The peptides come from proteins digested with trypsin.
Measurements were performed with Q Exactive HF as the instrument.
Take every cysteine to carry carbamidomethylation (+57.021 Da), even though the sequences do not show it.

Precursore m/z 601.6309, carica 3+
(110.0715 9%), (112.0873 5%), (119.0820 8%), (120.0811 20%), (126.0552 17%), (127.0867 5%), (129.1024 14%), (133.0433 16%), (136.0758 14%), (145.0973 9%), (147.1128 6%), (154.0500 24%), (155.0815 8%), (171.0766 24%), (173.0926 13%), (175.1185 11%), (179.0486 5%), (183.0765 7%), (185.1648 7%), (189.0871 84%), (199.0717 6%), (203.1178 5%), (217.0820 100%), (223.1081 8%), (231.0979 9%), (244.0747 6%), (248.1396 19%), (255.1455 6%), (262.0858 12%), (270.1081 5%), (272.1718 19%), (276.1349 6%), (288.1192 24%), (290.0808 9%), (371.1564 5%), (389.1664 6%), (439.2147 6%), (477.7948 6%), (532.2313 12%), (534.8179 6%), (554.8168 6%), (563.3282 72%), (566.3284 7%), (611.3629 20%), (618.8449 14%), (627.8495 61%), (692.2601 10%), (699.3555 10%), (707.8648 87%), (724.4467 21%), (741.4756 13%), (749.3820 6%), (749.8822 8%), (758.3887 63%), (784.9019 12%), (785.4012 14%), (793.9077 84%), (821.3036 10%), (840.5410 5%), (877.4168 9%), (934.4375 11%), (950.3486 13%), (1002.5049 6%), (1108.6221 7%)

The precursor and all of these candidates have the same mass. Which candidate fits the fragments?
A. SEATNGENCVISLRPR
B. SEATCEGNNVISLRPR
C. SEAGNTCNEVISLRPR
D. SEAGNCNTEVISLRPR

Best fit: B

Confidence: very high
Interpreted peaks: {"immonium R-NH3": 112.09, "immonium C(cam)": 133.04, "int AT-CO": 145.10, "int AT-H2O": 155.08, "int AT": 173.09, "y1": 175.12, "a2": 189.09, "b2-H2O": 199.07, "b2": 217.08, "int TC-H2O": 244.07, "y2-NH3": 255.15, "int TC": 262.09, "b3-H2O": 270.11, "y2": 272.17, "b3": 288.12, "int CE": 290.08, "b4-H2O": 371.16, "b4": 389.17, "y8++": 477.79, "y9++": 534.82, "y10-NH3++": 554.82, "y10++": 563.33, "y5-NH3": 611.36, "y11-H2O++": 618.84, "y11++": 627.85, "y12-NH3++": 699.36, "y12++": 707.86, "y6-NH3": 724.45, "y6": 741.48, "y13-H2O++": 749.38, "y13-NH3++": 749.88, "y13++": 758.39, "y14-H2O++": 784.90, "y14-NH3++": 785.40, "y14++": 793.91, "y7": 840.54, "y10-NH3": 1108.62}